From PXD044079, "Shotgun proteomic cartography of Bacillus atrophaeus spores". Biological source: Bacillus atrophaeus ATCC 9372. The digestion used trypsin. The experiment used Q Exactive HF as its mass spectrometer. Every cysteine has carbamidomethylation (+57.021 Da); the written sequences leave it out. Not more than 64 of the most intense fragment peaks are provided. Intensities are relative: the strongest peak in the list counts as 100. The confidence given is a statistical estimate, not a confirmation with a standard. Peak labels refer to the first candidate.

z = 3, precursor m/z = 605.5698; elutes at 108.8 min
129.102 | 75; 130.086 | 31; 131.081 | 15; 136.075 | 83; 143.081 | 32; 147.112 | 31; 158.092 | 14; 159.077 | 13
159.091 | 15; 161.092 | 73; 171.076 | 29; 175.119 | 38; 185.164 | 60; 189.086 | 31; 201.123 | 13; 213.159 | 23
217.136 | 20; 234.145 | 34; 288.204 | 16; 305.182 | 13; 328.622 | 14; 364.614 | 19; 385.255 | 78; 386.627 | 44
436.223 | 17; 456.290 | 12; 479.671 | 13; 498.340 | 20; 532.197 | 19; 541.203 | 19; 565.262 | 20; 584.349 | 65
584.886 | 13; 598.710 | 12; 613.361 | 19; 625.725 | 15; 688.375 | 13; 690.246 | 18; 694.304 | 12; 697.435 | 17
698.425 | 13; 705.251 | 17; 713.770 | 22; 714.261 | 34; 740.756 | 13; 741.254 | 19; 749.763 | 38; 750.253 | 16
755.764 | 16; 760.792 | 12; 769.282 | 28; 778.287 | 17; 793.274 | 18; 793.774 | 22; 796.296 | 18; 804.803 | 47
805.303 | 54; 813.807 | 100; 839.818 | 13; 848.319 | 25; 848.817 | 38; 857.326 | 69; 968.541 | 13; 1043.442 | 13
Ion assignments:
147.112	y1+ +K
234.145	y2+ +S
305.182	y3+ +A
436.223	y4+ +M
565.262	y5+ +E
694.304	y6+ +E
1043.442	y8+ +WY
598.710	y9++ +D(+37.95)
713.770	y11++ +MV
778.287	y12++ +E
813.807	y13++ +A
857.326	y14++ +S
189.086	b2+ +TS
129.102	y1-H2O+
130.086	y1-NH3+
705.251	y11-NH3++
769.282	y12-H2O++
804.803	y13-H2O++
805.303	y13-NH3++
848.319	y14-H2O++
848.817	y14-NH3++
171.076	b2-H2O+
161.092	a2+
131.081	int. SA-CO
159.077	int. SA
136.075	Y immonium
159.091	W immonium
Candidate sequences:
1. TSAEMVDWYEEMASK with a calcium ion in place of two protons (+37.947 Da); the site is not settled 90%
Protein: Enolase (eno, A0ABN3ZFQ3)
Protein's organism: Bacillus atrophaeus
Precursor neutral mass: 1813.688 Da